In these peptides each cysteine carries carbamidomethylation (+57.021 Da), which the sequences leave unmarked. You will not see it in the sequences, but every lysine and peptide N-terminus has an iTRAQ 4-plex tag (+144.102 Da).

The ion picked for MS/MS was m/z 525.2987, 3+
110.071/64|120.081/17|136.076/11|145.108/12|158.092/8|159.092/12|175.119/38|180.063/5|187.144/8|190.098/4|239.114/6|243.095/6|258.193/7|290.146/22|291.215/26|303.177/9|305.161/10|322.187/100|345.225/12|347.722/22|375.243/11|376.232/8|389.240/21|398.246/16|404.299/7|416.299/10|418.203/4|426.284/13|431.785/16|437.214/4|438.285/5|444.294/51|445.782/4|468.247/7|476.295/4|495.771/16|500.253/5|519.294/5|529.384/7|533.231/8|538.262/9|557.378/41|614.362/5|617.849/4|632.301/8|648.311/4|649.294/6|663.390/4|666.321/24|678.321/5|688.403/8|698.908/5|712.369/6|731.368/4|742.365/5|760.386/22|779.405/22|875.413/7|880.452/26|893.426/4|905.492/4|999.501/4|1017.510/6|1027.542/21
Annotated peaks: 110.071 [Imm-H], 120.081 [Imm-F], 145.108 [cleaved tag], 158.092 [y1-NH3], 175.119 [y1], 239.114 [HT internal], 258.193 [b1], 305.161 [y2-NH3], 322.187 [y2], 345.225 [b2], 347.722 [b5++], 389.240 [b6-H2O++], 398.246 [b6++], 416.299 [a3], 426.284 [b3-H2O], 437.214 [y3], 444.294 [b3], 445.782 [b7-H2O++], 500.253 [y8-H2O++], 519.294 [p-H2O+++], 529.384 [a4], 538.262 [y4], 557.378 [b4], 617.849 [b10-H2O++], 648.311 [y5-H2O], 649.294 [y5-NH3], 666.321 [y5], 779.405 [y6], 880.452 [y7], 999.501 [y8-H2O], 1017.510 [y8]
Top hit: ISVIHTLQTDFR (99%)
Molecular formula: C68[13C]3H116N19[15N]O20; Theoretical neutral mass: 1572.8746 Da; Precursor error: -0.2 ppm; Intensity explained: 66%; Bonds covered: 11 of 11; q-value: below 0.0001; From protein: SPRY domain-containing protein 4 (Spryd4, Q91WK1); Taxon: Mus musculus; Observed mass: 1572.874 Da

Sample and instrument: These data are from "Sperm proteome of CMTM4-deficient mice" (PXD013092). The origin of the sample is Mus musculus. Recorded for this sample: material: sperm; itraq mix: Cmtm4 knockout and wild type. Digest: trypsin. Acquisition instrument: Q Exactive.